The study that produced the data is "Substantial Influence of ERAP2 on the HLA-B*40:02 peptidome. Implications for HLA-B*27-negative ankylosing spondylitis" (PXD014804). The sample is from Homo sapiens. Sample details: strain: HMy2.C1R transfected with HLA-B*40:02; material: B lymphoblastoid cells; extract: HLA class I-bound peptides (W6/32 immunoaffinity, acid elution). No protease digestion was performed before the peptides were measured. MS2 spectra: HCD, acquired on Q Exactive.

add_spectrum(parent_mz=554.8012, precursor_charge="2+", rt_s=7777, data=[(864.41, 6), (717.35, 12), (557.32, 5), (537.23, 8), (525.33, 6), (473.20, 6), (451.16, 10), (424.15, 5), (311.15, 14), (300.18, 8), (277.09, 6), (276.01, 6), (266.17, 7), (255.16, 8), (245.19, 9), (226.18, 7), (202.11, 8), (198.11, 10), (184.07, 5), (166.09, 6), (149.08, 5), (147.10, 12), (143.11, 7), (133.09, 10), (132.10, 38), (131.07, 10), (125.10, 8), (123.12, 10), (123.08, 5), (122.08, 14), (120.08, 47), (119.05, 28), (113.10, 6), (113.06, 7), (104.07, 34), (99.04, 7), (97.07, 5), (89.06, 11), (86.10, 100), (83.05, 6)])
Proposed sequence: VDILM[Oxidation]EFLL, fairly high, 90%
Mods: oxidation on M5; Calculated monoisotopic mass: 1107.5886 Da; Share of listed intensity explained: 43%; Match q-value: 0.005; Protein: Cytochrome b-c1 complex subunit 2, mitochondrial (UQCRC2, P22695)
Assignments:
* 86.10 = immonium L/I
* 120.08 = immonium F
* 132.10 = y1
* 245.19 = y2
* 277.09 = internal-M[Oxidation]E
* 424.15 = internal-M[Oxidation]EF
* 717.35 = b6
* 864.41 = b7